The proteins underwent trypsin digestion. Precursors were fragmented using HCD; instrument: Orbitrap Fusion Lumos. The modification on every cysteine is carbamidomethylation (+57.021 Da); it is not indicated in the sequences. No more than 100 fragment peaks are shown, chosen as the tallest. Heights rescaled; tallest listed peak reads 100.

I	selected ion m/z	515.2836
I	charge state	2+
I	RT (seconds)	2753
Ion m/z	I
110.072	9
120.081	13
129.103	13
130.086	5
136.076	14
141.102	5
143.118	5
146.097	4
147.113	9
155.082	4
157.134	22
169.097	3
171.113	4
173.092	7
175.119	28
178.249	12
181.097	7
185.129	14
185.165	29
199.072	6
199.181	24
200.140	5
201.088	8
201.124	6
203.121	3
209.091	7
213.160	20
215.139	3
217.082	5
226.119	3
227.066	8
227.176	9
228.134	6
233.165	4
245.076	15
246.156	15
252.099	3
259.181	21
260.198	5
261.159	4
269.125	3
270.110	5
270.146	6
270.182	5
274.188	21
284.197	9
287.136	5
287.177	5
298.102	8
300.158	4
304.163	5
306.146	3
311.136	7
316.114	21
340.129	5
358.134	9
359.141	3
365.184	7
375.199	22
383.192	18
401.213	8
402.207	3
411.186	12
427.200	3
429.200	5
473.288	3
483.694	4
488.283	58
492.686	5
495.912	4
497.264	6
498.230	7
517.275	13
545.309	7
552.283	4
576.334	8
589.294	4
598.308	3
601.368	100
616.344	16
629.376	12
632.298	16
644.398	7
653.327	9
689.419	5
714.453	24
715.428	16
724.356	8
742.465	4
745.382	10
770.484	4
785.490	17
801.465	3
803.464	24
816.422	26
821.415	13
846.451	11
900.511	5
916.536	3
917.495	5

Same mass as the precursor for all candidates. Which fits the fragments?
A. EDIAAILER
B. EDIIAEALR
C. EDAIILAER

C, that is, EDAIILAER.

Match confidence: 0.99
Interpreted peaks: {"175.12": "y1", "217.08": "a2", "227.07": "b2-H2O", "245.08": "b2", "287.14": "y2-NH3", "298.10": "b3-H2O", "300.16": "internal DAI", "304.16": "y2", "316.11": "b3", "375.20": "y3", "411.19": "b4-H2O", "429.20": "b4", "488.28": "y4", "601.37": "y5", "714.45": "y6", "785.49": "y7", "900.51": "y8"}
Likely co-fragmented peptide: VLALDGVDAR/2 at m/z 514.79, with b2 213.16, y2 246.16, b3 284.20, y5 517.28, y6 632.30, y7 745.38, y8 816.42